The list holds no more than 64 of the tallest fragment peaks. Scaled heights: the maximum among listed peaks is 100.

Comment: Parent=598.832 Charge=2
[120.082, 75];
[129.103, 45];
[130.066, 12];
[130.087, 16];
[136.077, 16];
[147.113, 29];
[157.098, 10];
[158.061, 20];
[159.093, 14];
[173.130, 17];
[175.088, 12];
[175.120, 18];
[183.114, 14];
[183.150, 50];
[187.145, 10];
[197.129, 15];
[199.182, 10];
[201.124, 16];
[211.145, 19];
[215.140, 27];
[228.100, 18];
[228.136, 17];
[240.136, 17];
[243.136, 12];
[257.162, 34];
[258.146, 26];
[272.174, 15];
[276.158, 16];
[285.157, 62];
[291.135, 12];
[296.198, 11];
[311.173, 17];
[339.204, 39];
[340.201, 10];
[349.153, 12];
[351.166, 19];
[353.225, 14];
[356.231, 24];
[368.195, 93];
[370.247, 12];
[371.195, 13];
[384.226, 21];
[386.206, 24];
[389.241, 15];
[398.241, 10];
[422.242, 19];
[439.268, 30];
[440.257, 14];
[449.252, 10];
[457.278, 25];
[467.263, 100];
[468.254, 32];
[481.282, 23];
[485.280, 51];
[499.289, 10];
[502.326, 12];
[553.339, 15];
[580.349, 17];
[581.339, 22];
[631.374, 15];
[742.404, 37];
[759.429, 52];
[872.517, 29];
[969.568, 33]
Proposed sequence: [+42.0106]-ANPIQEILEK [0.50] / [+42.0106]-ANPIQEIIEK [0.50]
The sequence fits with Ile and with Leu.
Labelled peaks (best match): 129.103 y1-H2O+; 130.087 y1-NH3+; 147.113 y1+; 228.100 b2+; 258.146 y2-H2O+; 276.158 y2+; 339.204 internal-PIQ; 371.195 internal-IQE; 389.241 y3+; 485.280 y8++; 502.326 y4+; 631.374 y5+; 742.404 y6-NH3+; 759.429 y6+; 872.517 y7+; 969.568 y8+

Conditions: The sample was prepared from Arabidopsis thaliana. Sample conditions: strain: Col-0; genotype: wild type; material: seedlings (cotyledons); treatment: lincomycin; time: 6 days after sowing; extract: soluble protein fraction. The digesting enzyme was trypsin. These spectra were measured on Q Exactive.